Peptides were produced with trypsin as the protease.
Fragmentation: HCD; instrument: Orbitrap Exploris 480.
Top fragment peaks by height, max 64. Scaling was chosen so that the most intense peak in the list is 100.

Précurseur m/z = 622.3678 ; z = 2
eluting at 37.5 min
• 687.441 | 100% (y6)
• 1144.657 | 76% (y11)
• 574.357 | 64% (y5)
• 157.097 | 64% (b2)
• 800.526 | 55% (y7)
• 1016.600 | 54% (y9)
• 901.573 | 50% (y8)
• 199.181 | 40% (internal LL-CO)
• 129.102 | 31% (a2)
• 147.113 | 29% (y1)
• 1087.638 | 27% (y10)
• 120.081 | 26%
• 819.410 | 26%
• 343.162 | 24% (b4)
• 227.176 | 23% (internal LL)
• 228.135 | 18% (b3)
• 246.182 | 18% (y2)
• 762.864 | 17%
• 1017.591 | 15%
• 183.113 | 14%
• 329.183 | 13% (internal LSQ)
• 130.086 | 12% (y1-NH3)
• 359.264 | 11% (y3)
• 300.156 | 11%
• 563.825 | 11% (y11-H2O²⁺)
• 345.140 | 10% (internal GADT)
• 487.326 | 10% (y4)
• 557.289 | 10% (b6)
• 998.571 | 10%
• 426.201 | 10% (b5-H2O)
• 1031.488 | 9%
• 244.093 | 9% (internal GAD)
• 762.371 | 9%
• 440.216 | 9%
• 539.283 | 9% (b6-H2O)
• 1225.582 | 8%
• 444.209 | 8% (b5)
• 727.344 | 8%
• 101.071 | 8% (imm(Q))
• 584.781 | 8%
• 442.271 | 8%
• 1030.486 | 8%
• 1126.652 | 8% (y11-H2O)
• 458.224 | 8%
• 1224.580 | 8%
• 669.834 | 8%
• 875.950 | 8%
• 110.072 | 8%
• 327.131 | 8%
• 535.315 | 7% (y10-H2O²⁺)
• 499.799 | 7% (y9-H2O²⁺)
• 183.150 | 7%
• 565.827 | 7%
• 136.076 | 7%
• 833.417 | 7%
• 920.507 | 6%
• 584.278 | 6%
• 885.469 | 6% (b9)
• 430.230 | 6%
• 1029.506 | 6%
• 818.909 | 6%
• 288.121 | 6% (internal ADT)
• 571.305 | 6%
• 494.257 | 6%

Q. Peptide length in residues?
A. Length: 12 residues.

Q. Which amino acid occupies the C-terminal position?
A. Lysine, written K.

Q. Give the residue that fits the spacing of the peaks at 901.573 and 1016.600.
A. The gap is 115.027, which matches aspartate (D), residue mass 115.027.

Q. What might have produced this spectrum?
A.
- VGADTLLSQIVK [firm]

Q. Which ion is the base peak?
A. The peak at m/z 687.441 belongs to y6, i.e. the last 6 residues (LSQIVK), charge 1+.

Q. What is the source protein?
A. Heavy metal translocating P-type ATPase (Celly_2058, F0REA5, Cellulophaga lytica), residues 401 to 412.

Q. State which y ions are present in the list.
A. y1, y2, y3, y4, y5, y6, y7, y8, y9, y10 and y11.

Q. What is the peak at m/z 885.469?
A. m/z 885.469 is b9: the first 9 residues (VGADTLLSQ), charge 1+.